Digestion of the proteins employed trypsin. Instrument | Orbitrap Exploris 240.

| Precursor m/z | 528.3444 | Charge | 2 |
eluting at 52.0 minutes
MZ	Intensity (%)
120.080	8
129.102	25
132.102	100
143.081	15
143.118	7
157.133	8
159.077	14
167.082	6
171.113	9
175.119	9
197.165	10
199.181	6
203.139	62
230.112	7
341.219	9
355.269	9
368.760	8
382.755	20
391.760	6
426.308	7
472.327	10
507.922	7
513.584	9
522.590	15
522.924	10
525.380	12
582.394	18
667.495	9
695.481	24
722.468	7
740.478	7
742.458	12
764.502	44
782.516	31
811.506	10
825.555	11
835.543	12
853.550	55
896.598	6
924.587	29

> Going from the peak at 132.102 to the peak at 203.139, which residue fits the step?
Measured gap 71.037 versus residue mass 71.037: a match to alanine (A).

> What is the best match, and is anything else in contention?
#1 KILGLGLSAAL (99%)

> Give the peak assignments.
132.102 y1; 143.081 internal AA; 143.118 internal LG-CO; 159.077 internal SA; 171.113 internal LG; 203.139 y2; 230.112 internal SAA; 341.219 internal LGLG; 355.269 b3; 382.755 b8-H2O^2; 391.760 b8^2; 525.380 b5; 582.394 b6; 695.481 b7; 764.502 b8-H2O; 782.516 b8; 825.555 a9; 835.543 b9-H2O; 853.550 b9; 896.598 a10; 924.587 b10

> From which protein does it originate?
Propionyl CoA carboxylase beta subunit (lpg1827, Q5ZUH1, Legionella pneumophila), residues 511 to 521.

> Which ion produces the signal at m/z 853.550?
m/z 853.550 corresponds to b9, i.e. the first 9 residues (KILGLGLSA), charge 1+.